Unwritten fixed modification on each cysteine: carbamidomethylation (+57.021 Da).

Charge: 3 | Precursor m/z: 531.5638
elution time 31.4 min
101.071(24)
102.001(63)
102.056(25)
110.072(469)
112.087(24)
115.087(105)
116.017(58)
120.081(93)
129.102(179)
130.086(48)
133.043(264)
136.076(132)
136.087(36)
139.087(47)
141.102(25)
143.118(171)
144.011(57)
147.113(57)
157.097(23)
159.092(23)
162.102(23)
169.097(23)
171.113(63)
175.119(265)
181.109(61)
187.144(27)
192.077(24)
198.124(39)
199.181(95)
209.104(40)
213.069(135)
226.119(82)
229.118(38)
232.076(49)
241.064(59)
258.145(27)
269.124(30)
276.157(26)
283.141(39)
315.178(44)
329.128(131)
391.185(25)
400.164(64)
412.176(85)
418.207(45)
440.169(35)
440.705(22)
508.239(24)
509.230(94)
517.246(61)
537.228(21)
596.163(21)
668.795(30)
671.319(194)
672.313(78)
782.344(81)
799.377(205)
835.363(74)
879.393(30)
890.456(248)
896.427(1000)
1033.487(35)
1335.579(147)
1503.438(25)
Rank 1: CPACAHPQGYFER, high, 99%
Bonds covered: 7 of 12
Protein: Rubrerythrin (rbr, A0A0B7GXI4)
Neutral mass: 1591.670 Da
Interpreted peaks: {"896.43": "y7", "110.07": "imm. H", "175.12": "y1", "133.04": "a1", "799.38": "y6", "671.32": "y5", "136.08": "imm. Y", "329.13": "b3", "120.08": "imm. F", "226.12": "y3++", "782.34": "y6-NH3", "400.16": "PACA internal", "517.25": "y8++", "181.11": "AH-CO internal", "232.08": "AC internal", "209.10": "AH internal", "283.14": "PQG internal", "440.17": "ACAH internal", "1033.49": "y8", "879.39": "y7-NH3", "141.10": "PA-CO internal", "102.06": "imm. E", "391.19": "y6-H2O++", "112.09": "imm. R-NH3", "508.24": "y8-H2O++", "101.07": "imm. Q", "169.10": "PA internal", "537.23": "PACAH internal"}

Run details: Recorded for this sample: material: cell pellet. Cleavage enzyme: trypsin. Data were collected on Q Exactive.